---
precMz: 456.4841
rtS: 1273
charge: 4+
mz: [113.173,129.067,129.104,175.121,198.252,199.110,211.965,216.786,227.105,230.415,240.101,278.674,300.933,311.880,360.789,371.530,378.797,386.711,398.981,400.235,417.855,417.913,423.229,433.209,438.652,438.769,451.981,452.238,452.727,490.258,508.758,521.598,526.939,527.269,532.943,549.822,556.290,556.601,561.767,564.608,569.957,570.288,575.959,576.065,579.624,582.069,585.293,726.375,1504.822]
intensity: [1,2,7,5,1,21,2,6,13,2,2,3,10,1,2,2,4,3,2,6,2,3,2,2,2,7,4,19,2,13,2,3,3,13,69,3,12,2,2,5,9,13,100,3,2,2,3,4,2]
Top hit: PEQNSRPQNSERPQR (confident)
Modified residues: none | Calculated mass: 1821.8830 Da | Precursor error: +13.3 ppm | Explained intensity: 67% | Bonds covered: 10 of 14 | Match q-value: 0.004
Fragment assignments:
175.12 y1
400.24 y3
278.67 y4++
386.71 y6++
556.29 y9++
423.23 y10+++
452.24 y11+++
490.26 y12+++
532.94 y13+++
575.96 y14+++
227.11 b2
199.11 a2
451.98 precursor-H2O++++

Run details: The digest was prepared with trypsin. Acquired on Q Exactive HF-X with HCD.